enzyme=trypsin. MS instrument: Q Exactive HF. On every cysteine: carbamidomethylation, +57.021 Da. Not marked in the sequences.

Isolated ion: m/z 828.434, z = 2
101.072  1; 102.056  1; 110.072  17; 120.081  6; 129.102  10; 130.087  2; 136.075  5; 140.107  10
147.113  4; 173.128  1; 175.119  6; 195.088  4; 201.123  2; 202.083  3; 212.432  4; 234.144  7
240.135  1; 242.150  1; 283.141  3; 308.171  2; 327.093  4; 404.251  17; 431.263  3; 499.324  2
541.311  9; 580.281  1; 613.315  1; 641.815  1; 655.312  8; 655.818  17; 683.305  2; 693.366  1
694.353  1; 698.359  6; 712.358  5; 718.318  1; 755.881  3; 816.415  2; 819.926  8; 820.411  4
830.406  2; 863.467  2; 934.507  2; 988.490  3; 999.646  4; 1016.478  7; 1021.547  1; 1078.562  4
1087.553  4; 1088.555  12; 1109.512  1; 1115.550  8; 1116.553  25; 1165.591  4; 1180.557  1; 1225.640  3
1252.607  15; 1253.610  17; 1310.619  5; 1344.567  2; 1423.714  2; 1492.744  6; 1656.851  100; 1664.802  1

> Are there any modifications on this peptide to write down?
None to report.

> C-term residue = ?
K (lysine).

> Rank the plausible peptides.
SNTEERLWVHGLSK
How sure: 99%
Alternatives: none in contention

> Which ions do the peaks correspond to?
102.056  imm(E)
110.072  imm(H)
129.102  y1-H2O
130.087  y1-NH3
147.113  y1
202.083  b2
234.144  y2
308.171  HGL internal
404.251  y4
541.311  y5
655.312  b11++
819.926  prec-NH3++
830.406  b7
988.490  a8
1016.478  b8
1087.553  a9
1115.550  b9
1252.607  b10
1253.610  b10 13C

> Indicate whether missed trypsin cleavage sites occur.
The enzyme failed to cut after R6, giving a count of 1.

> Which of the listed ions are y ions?
y1, y2, y4 and y5.

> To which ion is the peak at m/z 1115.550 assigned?
You are looking at b9 at m/z 1115.550, which corresponds to the first 9 residues (SNTEERLWV), charge 1+.

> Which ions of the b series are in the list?
b2, b7, b8, b9, b10 and b11.